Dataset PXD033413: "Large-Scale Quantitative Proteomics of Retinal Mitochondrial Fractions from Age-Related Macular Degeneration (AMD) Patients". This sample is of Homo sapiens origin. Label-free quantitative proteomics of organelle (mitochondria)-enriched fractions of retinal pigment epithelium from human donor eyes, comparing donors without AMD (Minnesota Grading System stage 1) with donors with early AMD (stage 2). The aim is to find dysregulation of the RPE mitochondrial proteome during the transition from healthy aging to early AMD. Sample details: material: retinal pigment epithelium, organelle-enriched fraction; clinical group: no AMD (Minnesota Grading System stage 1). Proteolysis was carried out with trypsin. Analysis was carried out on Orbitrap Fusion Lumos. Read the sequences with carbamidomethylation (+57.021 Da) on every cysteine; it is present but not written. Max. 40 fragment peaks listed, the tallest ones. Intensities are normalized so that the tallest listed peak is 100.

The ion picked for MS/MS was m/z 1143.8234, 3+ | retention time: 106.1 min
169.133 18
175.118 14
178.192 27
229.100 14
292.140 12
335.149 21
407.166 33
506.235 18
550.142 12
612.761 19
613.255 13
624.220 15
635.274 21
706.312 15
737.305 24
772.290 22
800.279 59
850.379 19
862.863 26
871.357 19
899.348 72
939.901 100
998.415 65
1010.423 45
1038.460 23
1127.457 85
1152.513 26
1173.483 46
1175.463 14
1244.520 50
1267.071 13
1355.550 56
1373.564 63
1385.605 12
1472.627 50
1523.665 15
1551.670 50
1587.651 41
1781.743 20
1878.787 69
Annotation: 175.12 is y1, 229.10 is int(PM), 292.14 is int(PGH), 335.15 is y2, 407.17 is int(PGHD), 506.24 is int(PGHDV), 550.14 is b4, 612.76 is b10(2+), 624.22 is y4, 635.27 is int(PGHDVE), 737.31 is y5, 800.28 is b6, 862.86 is y13(2+), 871.36 is a7, 899.35 is b7, 939.90 is y15(2+), 998.42 is b8, 1010.42 is y7, 1127.46 is b9, 1173.48 is y8, 1244.52 is y9, 1355.55 is b11, 1373.56 is y10, 1472.63 is y11, 1551.67 is b13, 1587.65 is y12, 1781.74 is y14, 1878.79 is y15
Likeliest peptide: DCNCLHVVEPMPVPGHDVEAYCLLCECR
ID confidence: 99%
Formula: C142H221N41O46S6 | Organism: Homo sapiens